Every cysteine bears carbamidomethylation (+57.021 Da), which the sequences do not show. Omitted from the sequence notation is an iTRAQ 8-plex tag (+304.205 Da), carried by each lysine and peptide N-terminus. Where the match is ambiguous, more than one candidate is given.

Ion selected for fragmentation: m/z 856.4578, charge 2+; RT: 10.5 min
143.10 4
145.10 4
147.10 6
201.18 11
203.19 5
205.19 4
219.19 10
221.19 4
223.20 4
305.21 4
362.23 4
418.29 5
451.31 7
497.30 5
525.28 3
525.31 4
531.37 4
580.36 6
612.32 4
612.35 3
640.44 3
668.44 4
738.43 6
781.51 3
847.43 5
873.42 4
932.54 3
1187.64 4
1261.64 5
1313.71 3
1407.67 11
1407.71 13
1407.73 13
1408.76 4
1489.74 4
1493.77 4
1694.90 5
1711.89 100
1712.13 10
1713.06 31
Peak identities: 451.31 y1 | 580.36 y2 | 738.43 y4 | 1187.64 y8 | 362.23 b1 | 612.32 b3 | 873.42 b5 | 497.30 a2 | 847.43 precursor-H2O++ | 1711.89 precursor
ID: GYSFNTSAEK
Match probability: 90%
Bonds covered: 7 of 9; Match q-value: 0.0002; Stretches of unproven order: F4-N5, S7-A8

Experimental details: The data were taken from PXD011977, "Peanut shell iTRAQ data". organism=Arachis hypogaea. Proteins were digested with trypsin. Measured on TripleTOF 5600.